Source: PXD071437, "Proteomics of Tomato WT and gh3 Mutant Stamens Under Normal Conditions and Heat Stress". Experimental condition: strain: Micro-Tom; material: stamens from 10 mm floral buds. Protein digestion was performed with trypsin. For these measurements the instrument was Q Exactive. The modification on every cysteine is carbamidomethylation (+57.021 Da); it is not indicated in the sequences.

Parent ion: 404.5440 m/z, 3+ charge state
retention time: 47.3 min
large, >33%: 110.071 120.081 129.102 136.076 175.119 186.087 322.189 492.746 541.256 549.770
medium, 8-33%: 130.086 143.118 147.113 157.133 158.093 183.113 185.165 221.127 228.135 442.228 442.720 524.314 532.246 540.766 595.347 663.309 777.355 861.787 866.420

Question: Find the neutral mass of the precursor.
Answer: 1210.610 Da, the result of (m/z minus 1.00728) times 3.

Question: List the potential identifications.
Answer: LNTFREEFR [99%]

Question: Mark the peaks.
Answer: 120.081 = imm. F, 158.093 = y1-NH3, 175.119 = y1, 228.135 = b2, 322.189 = y2, 442.228 = y6++, 492.746 = y7++, 540.766 = y8-H2O++, 541.256 = y8-NH3++, 549.770 = y8++, 866.420 = y6-NH3

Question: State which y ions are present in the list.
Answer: y1, y2, y6, y7 and y8.

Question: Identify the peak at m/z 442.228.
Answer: The peak at m/z 442.228 belongs to y6++, i.e. the last 6 residues (FREEFR), charge 2+.

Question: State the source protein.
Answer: PRA1 family protein (LOC101265186, A0A3Q7JGM7), residues 192 to 200; it is shared, with other genes numbering 1.